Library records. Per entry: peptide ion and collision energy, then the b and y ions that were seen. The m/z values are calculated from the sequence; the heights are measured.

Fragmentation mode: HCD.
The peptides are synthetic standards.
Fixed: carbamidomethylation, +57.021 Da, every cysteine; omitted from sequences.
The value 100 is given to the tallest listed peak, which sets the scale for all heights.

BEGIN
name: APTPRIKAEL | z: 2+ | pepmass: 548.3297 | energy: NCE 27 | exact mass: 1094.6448
[132.102, 8] [y1]; [169.097, 25] [b2]; [261.145, 8] [y2]; [270.145, 24] [b3]; [332.182, 8] [y3]
[382.742, 6] [b7++]; [413.761, 8] [y7++]; [418.261, 10] [b8++]; [460.277, 9] [y4]; [464.285, 18] [y8++]
[482.782, 100] [b9++]; [512.811, 82] [y9++]; [636.383, 5] [b6]; [764.478, 38] [b7]; [826.515, 70] [y7]
[927.562, 51] [y8]; [1024.615, 8] [y9]
END

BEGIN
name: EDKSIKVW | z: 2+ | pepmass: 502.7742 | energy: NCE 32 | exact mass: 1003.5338
[205.097, 100] [y1]; [245.077, 5] [b2]; [304.166, 34] [y2]; [373.172, 5] [b3]; [380.739, 22] [y6++]
[400.729, 4] [b7++]; [432.261, 19] [y3]; [438.253, 16] [y7++]; [460.204, 8] [b4]; [573.288, 11] [b5]
[632.377, 21] [y5]; [701.383, 11] [b6]; [760.472, 11] [y6]; [800.451, 20] [b7]; [875.499, 2] [y7]
END

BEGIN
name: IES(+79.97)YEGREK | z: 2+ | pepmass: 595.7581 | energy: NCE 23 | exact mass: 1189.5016
[147.113, 10] [y1]; [243.134, 38] [b2]; [276.155, 5] [y2]; [410.132, 30] [b3]; [474.695, 100] [y7++]
[489.278, 29] [y4]; [539.216, 36] [y8++]; [618.321, 22] [y5]; [702.238, 11] [b5]; [781.384, 33] [y6]
[948.382, 39] [y7]; [1044.403, 17] [b8]
END

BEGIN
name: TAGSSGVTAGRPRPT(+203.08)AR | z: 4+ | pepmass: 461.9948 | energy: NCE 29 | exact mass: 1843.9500
[173.092, 19] [b2]; [175.119, 2] [y1]; [230.114, 2] [b3]; [481.267, 3] [y12+++]; [510.278, 10] [y13+++]
[539.289, 9] [y14+++]; [558.296, 100] [y15+++]; [581.975, 28] [y16+++]; [643.352, 1] [y10++]; [648.344, 4] [b14++]
[721.397, 3] [y12++]
END

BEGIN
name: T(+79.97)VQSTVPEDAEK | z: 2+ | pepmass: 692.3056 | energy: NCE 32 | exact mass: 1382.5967
[147.113, 7] [y1]; [276.155, 4] [y2]; [344.661, 2] [y6++]; [347.193, 9] [y3]; [409.148, 2] [b3]
[462.219, 7] [y4]; [591.262, 2] [y5]; [688.315, 100] [y6]; [787.383, 25] [y7]; [888.431, 19] [y8]
[975.463, 65] [y9]; [1103.521, 11] [y10]; [1202.590, 8] [y11]
END

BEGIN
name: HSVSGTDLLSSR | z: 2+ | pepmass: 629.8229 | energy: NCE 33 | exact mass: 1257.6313
[175.119, 13] [y1]; [225.098, 100] [b2]; [262.151, 3] [y2]; [324.167, 17] [b3]; [349.183, 6] [y3]
[411.199, 5] [b4]; [462.267, 4] [y4]; [468.220, 1] [b5]; [569.268, 2] [b6]; [575.351, 39] [y5]
[684.295, 8] [b7]; [690.378, 6] [y6]; [791.426, 7] [y7]; [797.379, 3] [b8]; [848.447, 26] [y8]
[910.463, 3] [b9]; [935.479, 79] [y9]; [1034.548, 89] [y10]; [1121.580, 99] [y11]
END

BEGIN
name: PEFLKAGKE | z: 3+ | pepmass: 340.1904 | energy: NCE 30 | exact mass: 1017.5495
[148.060, 22] [y1]; [202.611, 2] [y4++]; [227.103, 100] [b2]; [266.658, 4] [y5++]; [276.155, 19] [y2]
[323.200, 5] [y6++]; [333.177, 29] [y3]; [374.171, 64] [b3]; [396.734, 7] [y7++]; [404.214, 47] [y4]
[487.255, 5] [b4]; [532.309, 25] [y5]; [645.393, 15] [y6]; [792.461, 5] [y7]
END

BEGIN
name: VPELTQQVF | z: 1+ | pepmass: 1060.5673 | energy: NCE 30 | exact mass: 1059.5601
[166.086, 32] [y1]; [197.128, 45] [b2]; [265.155, 15] [y2]; [326.171, 100] [b3]; [393.213, 21] [y3]
[439.255, 64] [b4]; [540.303, 60] [b5]; [668.361, 69] [b6]; [796.420, 85] [b7]; [895.488, 15] [b8]
END

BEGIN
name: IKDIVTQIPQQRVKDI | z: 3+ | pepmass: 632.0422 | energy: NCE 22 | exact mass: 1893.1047
[242.186, 27] [b2]; [492.285, 18] [y8++]; [663.380, 18] [y11++]; [712.915, 27] [y12++]; [769.457, 18] [y13++]
[826.970, 100] [y14++]; [983.563, 18] [y8]
END

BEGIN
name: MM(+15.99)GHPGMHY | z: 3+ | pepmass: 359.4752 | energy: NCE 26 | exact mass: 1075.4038
[182.081, 30] [y1]; [237.085, 10] [b4++]; [279.083, 3] [b2]; [302.631, 100] [y5++]; [314.123, 8] [b6++]
[319.140, 22] [y2]; [336.105, 3] [b3]; [371.160, 16] [y6++]; [379.643, 2] [b7++]; [399.671, 21] [y7++]
[448.172, 7] [b8++]; [450.181, 7] [y3]; [473.189, 88] [y8++]; [507.202, 25] [y4]; [604.255, 99] [y5]
[627.238, 14] [b6]; [741.314, 2] [y6]; [758.278, 9] [b7]; [798.335, 3] [y7]
END